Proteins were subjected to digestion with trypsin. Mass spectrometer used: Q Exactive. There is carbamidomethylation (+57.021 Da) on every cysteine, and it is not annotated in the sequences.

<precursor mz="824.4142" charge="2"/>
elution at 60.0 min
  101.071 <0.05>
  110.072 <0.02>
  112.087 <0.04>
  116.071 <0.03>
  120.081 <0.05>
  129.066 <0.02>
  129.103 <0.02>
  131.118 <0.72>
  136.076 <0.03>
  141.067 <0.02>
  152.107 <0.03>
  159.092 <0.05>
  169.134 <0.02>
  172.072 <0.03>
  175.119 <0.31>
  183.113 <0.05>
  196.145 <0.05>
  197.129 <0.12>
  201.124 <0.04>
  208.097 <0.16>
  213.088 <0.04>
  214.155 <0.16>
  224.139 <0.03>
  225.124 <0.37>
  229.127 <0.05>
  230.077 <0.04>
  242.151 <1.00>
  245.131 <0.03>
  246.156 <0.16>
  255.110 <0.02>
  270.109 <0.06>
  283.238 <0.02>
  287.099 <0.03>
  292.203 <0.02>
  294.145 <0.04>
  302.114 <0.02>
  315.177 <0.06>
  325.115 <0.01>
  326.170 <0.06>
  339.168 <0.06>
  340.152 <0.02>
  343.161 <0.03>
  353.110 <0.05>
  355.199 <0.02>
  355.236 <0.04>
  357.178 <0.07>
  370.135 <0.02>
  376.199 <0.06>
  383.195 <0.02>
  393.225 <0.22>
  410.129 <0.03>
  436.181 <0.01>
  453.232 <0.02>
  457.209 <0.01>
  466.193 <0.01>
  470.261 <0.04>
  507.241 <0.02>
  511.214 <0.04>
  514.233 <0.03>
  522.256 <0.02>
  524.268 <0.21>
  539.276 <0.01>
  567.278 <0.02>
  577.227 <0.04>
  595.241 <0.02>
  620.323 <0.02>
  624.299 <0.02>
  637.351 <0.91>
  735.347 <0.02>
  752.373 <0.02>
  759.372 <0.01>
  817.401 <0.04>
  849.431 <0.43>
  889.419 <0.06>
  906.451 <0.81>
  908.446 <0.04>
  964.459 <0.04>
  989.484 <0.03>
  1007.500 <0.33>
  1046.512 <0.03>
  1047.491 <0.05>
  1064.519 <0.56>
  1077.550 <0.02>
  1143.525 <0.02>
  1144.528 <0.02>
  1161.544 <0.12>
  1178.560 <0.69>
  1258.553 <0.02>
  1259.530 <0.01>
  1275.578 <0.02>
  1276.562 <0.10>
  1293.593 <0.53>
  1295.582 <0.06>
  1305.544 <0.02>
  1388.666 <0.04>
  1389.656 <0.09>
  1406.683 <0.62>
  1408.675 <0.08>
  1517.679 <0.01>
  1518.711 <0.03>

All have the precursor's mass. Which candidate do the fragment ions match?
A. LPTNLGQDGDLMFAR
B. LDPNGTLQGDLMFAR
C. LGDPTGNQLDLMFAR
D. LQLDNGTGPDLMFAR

The answer is LQLDNGTGPDLMFAR, option D.

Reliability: 99%
Fragment ions:
m/z 101.071: immonium Q
m/z 112.087: immonium R-NH3
m/z 120.081: immonium F
m/z 172.072: int. NG
m/z 175.119: y1
m/z 213.088: int. PD
m/z 214.155: a2
m/z 224.139: b2-H2O
m/z 225.124: b2-NH3
m/z 229.127: y2-NH3
m/z 230.077: int. DN
m/z 242.151: b2
m/z 245.131: int. LM
m/z 246.156: y2
m/z 270.109: int. GPD
m/z 287.099: int. DNG
m/z 326.170: int. PDL
m/z 343.161: int. LDN
m/z 355.236: b3
m/z 357.178: int. QLD
m/z 376.199: y3-NH3
m/z 383.195: int. GPDL
m/z 393.225: y3
m/z 453.232: b4-NH3
m/z 457.209: int. PDLM
m/z 470.261: b4
m/z 507.241: y4-NH3
m/z 524.268: y4
m/z 567.278: b5-NH3
m/z 620.323: y5-NH3
m/z 624.299: b6-NH3
m/z 637.351: y5
m/z 735.347: y6-NH3
m/z 752.373: y6
m/z 849.431: y7
m/z 889.419: y8-NH3
m/z 906.451: y8
m/z 989.484: y9-H2O
m/z 1007.500: y9
m/z 1046.512: y10-H2O
m/z 1047.491: y10-NH3
m/z 1064.519: y10
m/z 1161.544: y11-NH3
m/z 1178.560: y11
m/z 1275.578: y12-H2O
m/z 1276.562: y12-NH3
m/z 1293.593: y12
m/z 1388.666: y13-H2O
m/z 1389.656: y13-NH3
m/z 1406.683: y13